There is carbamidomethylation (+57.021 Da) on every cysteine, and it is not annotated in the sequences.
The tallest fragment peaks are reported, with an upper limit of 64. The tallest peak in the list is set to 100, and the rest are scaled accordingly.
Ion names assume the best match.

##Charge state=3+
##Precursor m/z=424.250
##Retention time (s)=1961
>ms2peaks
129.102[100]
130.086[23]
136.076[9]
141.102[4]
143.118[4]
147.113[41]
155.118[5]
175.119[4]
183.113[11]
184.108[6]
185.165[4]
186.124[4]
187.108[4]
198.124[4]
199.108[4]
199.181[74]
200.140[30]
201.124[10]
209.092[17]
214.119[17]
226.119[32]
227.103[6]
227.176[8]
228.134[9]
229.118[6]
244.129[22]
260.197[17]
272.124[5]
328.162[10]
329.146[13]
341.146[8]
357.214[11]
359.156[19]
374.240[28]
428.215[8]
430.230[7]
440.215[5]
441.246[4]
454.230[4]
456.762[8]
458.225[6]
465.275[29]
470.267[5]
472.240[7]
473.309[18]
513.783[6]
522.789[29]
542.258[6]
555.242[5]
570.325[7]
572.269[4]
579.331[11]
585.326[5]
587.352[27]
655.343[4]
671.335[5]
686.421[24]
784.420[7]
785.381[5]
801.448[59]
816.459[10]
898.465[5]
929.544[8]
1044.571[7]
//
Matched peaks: 129.102 y1-18, 199.181 a2, 801.448 y7, 147.113 y1, 200.140 int(NI-28), 522.789 y9(2+), 465.275 y8(2+), 374.240 y3, 587.352 y5, 686.421 y6, 130.086 y1-17, 244.129 int(DK), 359.156 int(DKD), 473.309 y4, 260.197 y2, 214.119 int(VN), 329.146 int(DVN), 357.214 y3-17, 579.331 y10(2+), 201.124 int(ID-28), 328.162 int(NVN), 228.134 int(NI), 428.215 int(DVNV), 929.544 y8, 227.176 b2, 456.762 y8-17(2+), 472.240 int(IDKD), 784.420 y7-17, 1044.571 y9, 570.325 y5-17, 513.783 y9-18(2+), 458.225 int(DKDV), 229.118 int(ID), 585.326 b5, 186.124 int(VN-28), 441.246 int(NVNI)
Call: LIDKDVNVNIK 99%
Modified residues: none
Chemical formula: C56H99N15O18
Share of listed intensity explained: 78%
Bonds covered: 10 of 10
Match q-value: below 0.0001
From protein: Small ribosomal subunit protein uS3 (rpsC, A0AA86APC0)
Position in protein: 94-104
Species: Sulfurospirillum multivorans
Observed mass: 1269.728 Da

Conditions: The study covers Sulfurospirillum multivorans and Sulfurospirillum cavolei NBRC 109482. The sample: material: cells; extract: crude extract, short SDS gel cleanup. The peptides come from proteins digested with trypsin. The fragmentation method was HCD, and the measurements were made on Orbitrap Fusion.